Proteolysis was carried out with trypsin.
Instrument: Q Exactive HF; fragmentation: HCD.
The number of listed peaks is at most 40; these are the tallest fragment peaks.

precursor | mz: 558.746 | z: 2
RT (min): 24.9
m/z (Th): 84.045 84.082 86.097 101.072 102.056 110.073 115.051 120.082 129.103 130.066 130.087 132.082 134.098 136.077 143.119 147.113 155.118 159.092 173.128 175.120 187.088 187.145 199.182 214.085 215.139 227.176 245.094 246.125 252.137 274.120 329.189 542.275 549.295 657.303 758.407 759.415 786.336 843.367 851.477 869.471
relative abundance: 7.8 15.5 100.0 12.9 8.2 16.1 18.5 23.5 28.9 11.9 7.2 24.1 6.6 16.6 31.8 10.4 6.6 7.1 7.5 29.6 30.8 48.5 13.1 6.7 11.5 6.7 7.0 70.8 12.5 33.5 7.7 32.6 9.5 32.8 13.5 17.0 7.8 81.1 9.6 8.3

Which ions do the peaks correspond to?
[(175.120, "y1 +R"), (542.275, "y4 +GYF"), (657.303, "y5 +N(deam)"), (843.367, "y7 +GE"), (274.120, "b2 +SW"), (246.125, "a2"), (84.045, "imm E-H2O"), (102.056, "imm E"), (120.082, "imm F"), (136.077, "imm Y"), (159.092, "imm W")]

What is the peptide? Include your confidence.
SWGEN(deam)GYFR (0.99)

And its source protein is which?
Tubulointerstitial nephritis antigen (TINAG, Q9UJW2), residues 441 to 449.